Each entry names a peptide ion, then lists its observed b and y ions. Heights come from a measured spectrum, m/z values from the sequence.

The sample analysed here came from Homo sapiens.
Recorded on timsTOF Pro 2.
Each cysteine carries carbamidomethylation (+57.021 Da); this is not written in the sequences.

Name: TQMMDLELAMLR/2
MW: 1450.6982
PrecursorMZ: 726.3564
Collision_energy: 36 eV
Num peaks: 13
230.114 52 b2
361.154 91 b3
419.243 58 y3
490.281 28 y4
492.194 50 b4
603.365 48 y5
607.221 21 b5
720.305 33 b6
732.407 88 y6
845.491 52 y7
960.518 8 y8
1091.559 67 y9
1222.599 100 y10

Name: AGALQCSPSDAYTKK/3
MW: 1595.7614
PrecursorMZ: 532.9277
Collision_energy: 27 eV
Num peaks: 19
200.103 32 b3
376.255 42 y3
406.711 32 y7 2+
441.246 21 b5
455.237 33 y8 2+
498.753 42 y9 2+
539.319 100 y4
578.769 42 y10 2+
610.356 49 y5
642.798 10 y11 2+
699.340 49 y12 2+
725.383 22 y6
734.859 22 y13 2+
763.369 57 y14 2+
812.415 22 y7
909.468 47 y8
987.420 13 b10
996.500 25 y9
1156.530 20 y10

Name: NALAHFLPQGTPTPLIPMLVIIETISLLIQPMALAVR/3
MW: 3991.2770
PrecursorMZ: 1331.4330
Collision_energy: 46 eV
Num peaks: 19
345.224 61 y3
458.309 22 y4
529.346 9 y5
757.439 100 y7
885.497 18 y8
998.582 33 y9
1007.053 51 b19 2+
1056.587 9 b20 2+
1111.666 19 y10
1113.129 9 b21 2+
1224.750 9 y11
1234.193 44 b23 2+
1311.782 20 y12
1341.259 10 b25 2+
1441.317 49 b27 2+
1497.859 33 b28 2+
1500.884 32 y28 2+
1554.401 38 b29 2+
1618.430 9 b30 2+

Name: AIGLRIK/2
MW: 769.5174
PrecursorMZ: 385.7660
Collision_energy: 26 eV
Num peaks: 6
242.150 10 b3
355.234 11 b4
416.298 51 y3
529.382 42 y4
586.404 100 y5
699.488 10 y6

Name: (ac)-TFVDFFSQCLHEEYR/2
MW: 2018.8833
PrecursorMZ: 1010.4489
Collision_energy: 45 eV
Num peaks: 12
338.182 19 y2
467.225 100 y3
596.267 69 y4
733.326 28 y5
846.410 39 y6
1006.441 30 y7
1014.457 19 b8
1134.500 26 y8
1221.532 55 y9
1368.600 9 y10
1515.669 9 y11
1630.695 20 y12

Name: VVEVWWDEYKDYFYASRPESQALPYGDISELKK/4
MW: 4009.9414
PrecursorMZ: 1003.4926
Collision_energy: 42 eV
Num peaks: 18
328.187 100 b3
517.334 56 y4
526.785 79 y9 2+
575.311 70 y10 2+
604.366 16 y5
613.334 100 b5
725.338 24 b11 2+
799.414 65 b6
806.870 87 b12 2+
889.499 17 y8
914.441 16 b7
1052.562 16 y9
1119.021 76 b17 2+
1149.615 49 y10
1200.116 16 y21 2+
1275.584 24 b20 2+
1375.132 16 b22 2+
1431.674 40 b23 2+

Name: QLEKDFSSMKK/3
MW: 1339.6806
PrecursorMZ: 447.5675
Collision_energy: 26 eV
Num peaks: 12
247.144 11 y4 2+
275.208 11 y2
290.660 58 y5 2+
364.194 36 y6 2+
406.248 34 y3
485.755 47 y8 2+
493.280 9 y4
580.312 100 y5
597.795 48 b10 2+
727.381 19 y6
842.408 21 y7
970.503 10 y8

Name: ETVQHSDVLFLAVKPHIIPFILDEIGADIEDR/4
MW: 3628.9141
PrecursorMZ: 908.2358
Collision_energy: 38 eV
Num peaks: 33
388.183 100 y7 2+
419.188 32 y3
444.725 28 y8 2+
458.225 51 b4
505.251 11 b9 2+
532.273 26 y4
578.785 30 b10 2+
595.283 51 b5
623.302 26 y11 2+
635.327 24 b11 2+
647.299 31 y5
670.846 29 b12 2+
718.337 54 y6
720.380 39 b13 2+
775.358 68 y7
797.342 26 b7
801.904 63 y14 2+
888.442 48 y8
896.411 37 b8
958.025 30 b17 2+
1009.495 36 b9
1014.568 71 b18 2+
1017.485 24 y9
1132.512 39 y10
1136.628 25 b20 2+
1156.563 63 b10
1193.170 15 b21 2+
1245.596 68 y11
1269.647 23 b11
1358.680 55 y12
1371.747 29 b24 2+
1505.748 46 y13
1602.801 16 y14

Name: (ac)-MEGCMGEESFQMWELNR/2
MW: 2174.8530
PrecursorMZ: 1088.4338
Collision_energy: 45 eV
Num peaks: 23
289.162 24 y2
303.101 9 b2
360.122 51 b3
402.246 73 y3
520.153 41 b4
531.289 100 y4
651.194 41 b5
708.215 30 b6
717.368 30 y5
837.258 43 b7
848.408 55 y6
966.300 19 b8
976.467 9 y7
1053.332 33 b9
1123.535 26 y8
1200.401 27 b10
1210.567 36 y9
1328.459 22 b11
1339.610 34 y10
1459.500 9 b12
1468.653 13 y11
1525.674 22 y12
1656.714 41 y13

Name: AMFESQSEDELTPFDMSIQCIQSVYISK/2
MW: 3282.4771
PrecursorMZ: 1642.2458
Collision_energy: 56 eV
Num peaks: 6
510.292 100 y4
696.393 37 y6
824.451 85 y7
1225.625 100 y10
1267.515 41 b11
1368.562 85 b12

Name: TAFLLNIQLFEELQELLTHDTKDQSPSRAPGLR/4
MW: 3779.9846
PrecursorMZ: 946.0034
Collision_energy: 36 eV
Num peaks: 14
320.160 91 b3
433.245 55 b4
534.799 52 y10 2+
546.329 100 b5
592.313 22 y11 2+
660.372 87 b6
706.884 55 y13 2+
756.448 61 y7
773.456 71 b7
832.927 11 y15 2+
901.514 12 b8
1068.591 36 y10
1310.670 21 y23 2+
1357.208 14 b23 2+

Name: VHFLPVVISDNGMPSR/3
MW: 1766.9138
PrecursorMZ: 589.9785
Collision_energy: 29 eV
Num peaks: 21
237.135 19 b2
359.204 73 y3
384.203 77 b3
432.187 52 y8 2+
490.244 78 y4
496.800 35 b9 2+
497.287 41 b4
547.266 67 y5
594.340 33 b5
611.335 28 b11 2+
636.324 53 y12 2+
661.309 97 y6
693.408 100 b6
776.336 57 y7
792.477 45 b7
863.368 55 y8
905.561 35 b8
976.452 60 y9
992.593 23 b9
1075.520 12 y10
1107.620 31 b10

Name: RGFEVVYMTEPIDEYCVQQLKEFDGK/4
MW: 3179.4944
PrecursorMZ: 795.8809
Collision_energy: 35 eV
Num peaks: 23
319.161 39 y3
426.224 25 b7 2+
466.230 62 y4
482.759 100 y8 2+
490.241 43 b4
542.268 52 b9 2+
546.788 23 y9 2+
589.309 46 b5
595.272 11 y5
596.322 46 y10 2+
688.378 23 b6
723.367 51 y6
822.390 79 y13 2+
836.451 46 y7
851.441 31 b7
879.904 73 y14 2+
982.482 46 b8
984.972 51 y16 2+
1049.494 52 y17 2+
1083.529 12 b9
1100.017 48 y18 2+
1212.572 57 b10
1351.667 37 y11